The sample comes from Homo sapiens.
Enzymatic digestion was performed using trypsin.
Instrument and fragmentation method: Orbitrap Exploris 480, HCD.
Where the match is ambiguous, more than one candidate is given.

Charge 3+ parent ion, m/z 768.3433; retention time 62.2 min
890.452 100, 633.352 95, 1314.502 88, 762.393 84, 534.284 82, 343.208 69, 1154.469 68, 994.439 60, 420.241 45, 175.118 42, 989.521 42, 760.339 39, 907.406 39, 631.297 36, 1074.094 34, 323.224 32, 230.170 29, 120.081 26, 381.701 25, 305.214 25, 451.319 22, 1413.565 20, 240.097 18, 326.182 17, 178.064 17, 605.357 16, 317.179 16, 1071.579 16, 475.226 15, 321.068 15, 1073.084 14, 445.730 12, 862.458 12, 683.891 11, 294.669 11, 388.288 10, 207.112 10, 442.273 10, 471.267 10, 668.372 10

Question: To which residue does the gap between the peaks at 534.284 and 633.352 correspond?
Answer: The separation is 99.068, consistent with valine (V) at residue mass 99.068.

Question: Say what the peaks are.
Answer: 175.12 is y1 +R, 343.21 is y3 +PA, 471.27 is y4 +Q, 631.30 is y5 +C(cam), 760.34 is y6 +E, 907.41 is y7 +F, 994.44 is y8 +S, 1154.47 is y9 +C(cam), 1314.50 is y10 +C(cam), 1413.57 is y11 +V, 420.24 is b1 +(tmtpro)-N(deam), 534.28 is b2 +N, 633.35 is b3 +V, 762.39 is b4 +E, 890.45 is b5 +Q, 989.52 is b6 +V, 326.18 is y3-17, 605.36 is a3, 862.46 is a5, 321.07 is int C(cam)C(cam), 120.08 is immonium F, 305.21 is cleaved tag

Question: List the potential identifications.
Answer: (tmtpro)-N(deam)NVEQVC(cam)C(cam)SFEC(cam)QPAR
Chance of being right: 95%
Runners-up: -

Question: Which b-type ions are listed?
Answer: b1, b2, b3, b4, b5 and b6.

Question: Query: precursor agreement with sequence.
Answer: m/z (calc) = 768.3440; error = -0.9 ppm.